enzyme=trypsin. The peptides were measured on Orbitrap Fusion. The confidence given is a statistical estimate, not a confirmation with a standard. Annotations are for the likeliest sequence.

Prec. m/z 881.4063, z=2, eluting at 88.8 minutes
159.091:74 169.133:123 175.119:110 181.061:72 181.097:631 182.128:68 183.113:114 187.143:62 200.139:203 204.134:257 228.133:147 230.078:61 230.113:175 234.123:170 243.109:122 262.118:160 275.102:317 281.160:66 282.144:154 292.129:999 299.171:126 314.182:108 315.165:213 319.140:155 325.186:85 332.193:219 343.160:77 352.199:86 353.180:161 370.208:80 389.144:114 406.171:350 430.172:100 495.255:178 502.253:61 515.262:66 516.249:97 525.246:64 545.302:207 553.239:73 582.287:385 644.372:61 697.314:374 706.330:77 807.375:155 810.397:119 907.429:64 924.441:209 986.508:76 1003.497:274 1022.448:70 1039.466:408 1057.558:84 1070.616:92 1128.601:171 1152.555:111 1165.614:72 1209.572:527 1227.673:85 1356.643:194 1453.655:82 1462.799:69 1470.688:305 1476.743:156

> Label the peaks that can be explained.
internal-NI-CO (200.139) | y2 (204.134) | internal-NI (228.133) | internal-DN (230.078) | internal-NF-CO (234.123) | internal-QN (243.109) | internal-NF (262.118) | b2-NH3 (275.102) | b2 (292.129) | y3-H2O (314.182) | y3-NH3 (315.165) | internal-NFG (319.140) | y3 (332.193) | internal-IDN (343.160) | b3-NH3 (389.144) | b3 (406.171) | y4 (495.255) | a4 (525.246) | b4 (553.239) | y5 (582.287) | y6 (697.314) | y7 (810.397) | y8 (924.441) | y9-NH3 (1022.448) | y9 (1039.466) | y10 (1152.555) | y11 (1209.572) | y12 (1356.643) | y13-NH3 (1453.655) | y13 (1470.688)

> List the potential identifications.
  YQNFGIDNIDSYQGK 99%

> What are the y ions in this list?
y2, y3, y4, y5, y6, y7, y8, y9, y10, y11, y12 and y13.